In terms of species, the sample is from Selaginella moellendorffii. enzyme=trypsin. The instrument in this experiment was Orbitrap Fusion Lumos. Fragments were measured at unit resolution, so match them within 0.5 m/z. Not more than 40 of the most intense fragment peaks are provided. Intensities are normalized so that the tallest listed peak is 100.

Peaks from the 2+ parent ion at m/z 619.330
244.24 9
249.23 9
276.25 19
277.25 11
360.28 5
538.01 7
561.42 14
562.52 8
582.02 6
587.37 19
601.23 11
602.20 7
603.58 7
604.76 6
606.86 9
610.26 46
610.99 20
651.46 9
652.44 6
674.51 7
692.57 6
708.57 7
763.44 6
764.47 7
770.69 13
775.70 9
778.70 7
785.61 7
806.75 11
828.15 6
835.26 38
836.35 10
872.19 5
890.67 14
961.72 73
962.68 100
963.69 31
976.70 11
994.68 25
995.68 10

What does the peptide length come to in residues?
Residues: 11.

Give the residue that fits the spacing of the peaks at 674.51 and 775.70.
Gap 101.19: threonine (T), residue mass 101.05.

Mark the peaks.
244.24: y2; 561.42: y5; 674.51: y6; 775.70: y7; 890.67: y8; 961.72: y9; 538.01: y10++; 764.47: b7; 994.68: b9; 976.70: b9-H2O; 249.23: a2; 610.26: precursor-H2O++; 995.68: b9 isotope

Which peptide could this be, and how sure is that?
{"YLADTLSMVPK": "confident"}

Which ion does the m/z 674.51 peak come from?
m/z 674.51 = y6; the last 6 residues (LSMVPK), charge 1+.